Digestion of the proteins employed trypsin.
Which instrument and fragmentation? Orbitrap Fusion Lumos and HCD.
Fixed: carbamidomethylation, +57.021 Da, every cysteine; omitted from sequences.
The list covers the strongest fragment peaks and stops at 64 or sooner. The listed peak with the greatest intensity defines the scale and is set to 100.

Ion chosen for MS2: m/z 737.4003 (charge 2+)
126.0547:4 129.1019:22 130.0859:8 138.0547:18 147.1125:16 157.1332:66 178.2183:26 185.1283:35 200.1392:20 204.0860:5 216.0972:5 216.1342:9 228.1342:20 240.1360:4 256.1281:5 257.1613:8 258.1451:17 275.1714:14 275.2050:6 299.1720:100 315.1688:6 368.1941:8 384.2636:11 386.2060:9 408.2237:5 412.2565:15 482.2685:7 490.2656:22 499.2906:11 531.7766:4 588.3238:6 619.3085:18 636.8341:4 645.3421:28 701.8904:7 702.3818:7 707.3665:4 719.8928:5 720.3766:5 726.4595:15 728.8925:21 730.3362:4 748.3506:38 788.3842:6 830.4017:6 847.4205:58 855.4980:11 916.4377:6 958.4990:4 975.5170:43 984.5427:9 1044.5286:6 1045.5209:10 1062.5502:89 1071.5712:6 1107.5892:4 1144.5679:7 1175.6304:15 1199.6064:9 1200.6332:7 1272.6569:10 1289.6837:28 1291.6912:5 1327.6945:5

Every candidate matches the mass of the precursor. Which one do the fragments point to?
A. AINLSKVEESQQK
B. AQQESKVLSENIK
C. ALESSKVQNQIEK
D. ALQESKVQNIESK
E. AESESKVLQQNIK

Answer: A
Matched b and y ions stand at 23 for A, 4 for B, 6 for C, 6 for D and 3 for E.

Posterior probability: 99%
Peak annotations: 299.17 (b3), 1062.55 (y9), 157.13 (a2), 847.42 (y7), 975.52 (y8), 748.35 (y6), 185.13 (b2), 645.34 (y11++), 1289.68 (y11), 129.10 (y1-H2O), 490.27 (y4), 728.89 (precursor-NH3++), 200.14 (internal-IN-CO), 228.13 (internal-IN), 619.31 (y5), 258.15 (y2-NH3), 147.11 (y1), 1175.63 (y10), 412.26 (b4), 726.46 (b7), 275.17 (y2), 384.26 (a4), 499.29 (b5), 855.50 (b8), 1045.52 (y9-NH3), 1272.66 (y11-NH3), 386.21 (y3-NH3), 216.13 (internal-SK), 984.54 (b9), 130.09 (y1-NH3), 257.16 (y2-H2O), 482.27 (b5-NH3), 701.89 (y12++), 830.40 (y7-NH3), 315.17 (internal-NLS), 1044.53 (y9-H2O), 588.32 (y10++), 1071.57 (b10), 216.10 (internal-SQ), 1327.69 (b12), 636.83 (y11-NH3++), 958.50 (y8-NH3), 730.34 (y6-H2O), 531.78 (y9++)